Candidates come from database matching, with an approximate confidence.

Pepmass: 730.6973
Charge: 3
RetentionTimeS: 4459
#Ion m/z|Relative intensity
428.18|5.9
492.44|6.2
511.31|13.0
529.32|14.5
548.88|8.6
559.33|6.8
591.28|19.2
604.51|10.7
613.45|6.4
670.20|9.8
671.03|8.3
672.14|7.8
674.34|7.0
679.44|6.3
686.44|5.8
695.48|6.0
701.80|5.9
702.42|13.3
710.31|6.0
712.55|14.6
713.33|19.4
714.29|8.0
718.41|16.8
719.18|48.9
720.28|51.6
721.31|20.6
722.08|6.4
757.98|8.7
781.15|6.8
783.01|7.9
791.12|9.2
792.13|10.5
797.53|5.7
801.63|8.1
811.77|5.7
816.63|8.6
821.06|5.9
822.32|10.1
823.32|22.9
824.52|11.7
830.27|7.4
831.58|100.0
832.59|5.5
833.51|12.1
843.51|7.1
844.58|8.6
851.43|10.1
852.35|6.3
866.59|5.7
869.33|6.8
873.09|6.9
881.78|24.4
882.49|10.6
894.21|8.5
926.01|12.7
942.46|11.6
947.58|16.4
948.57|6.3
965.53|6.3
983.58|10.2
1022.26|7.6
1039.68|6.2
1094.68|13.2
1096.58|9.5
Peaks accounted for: b4 (428.18) | b9(2+) (492.44) | b5-H2O (511.31) | b5 (529.32) | b10(2+) (548.88) | y5 (591.28) | y10(2+) (604.51) | b12(2+) (679.44) | y6-H2O (702.42) | y6 (720.28) | y6 M+1 (721.31) | y13(2+) (783.01) | b8 (797.53) | y14(2+) (831.58) | y7 (833.51) | b15(2+) (851.43) | y8 (947.58) | y8 M+1 (948.57) | b9-H2O (965.53) | b9 (983.58) | y9 (1094.68) | b10 (1096.58)
Peptide call: VSLQTPGNWLFNIETDEAR
Probability correct: 99%
Formula: C97H148N26O32; Mass error: -2.4 ppm; Bond coverage: 11 of 18; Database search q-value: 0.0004

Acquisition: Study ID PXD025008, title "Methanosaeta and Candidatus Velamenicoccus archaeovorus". Metaproteomics of a methanogenic limonene-degrading enrichment culture containing Methanosaeta and the Omnitrophica (OP3) epibiont Candidatus Velamenicoccus archaeovorus, to study its predatory metabolism. Two replicate cultures were split by differential centrifugation into three cell fractions (10kS cells, 100S aggregates, 100S cells), each separated by SDS-PAGE into 10 gel slices. Sample conditions: run type: fraction series; organism: Methanosaeta and Candidatus Velamenicoccus archaeovorus (enrichment culture); material: cells; medium: methanogenic medium with limonene as carbon source; fraction: gel slice 01. The proteins were cleaved with trypsin. Mass spectrometer: LTQ Orbitrap Velos. Fragmentation method: CID. Expect fragment mass errors of up to 0.5 m/z.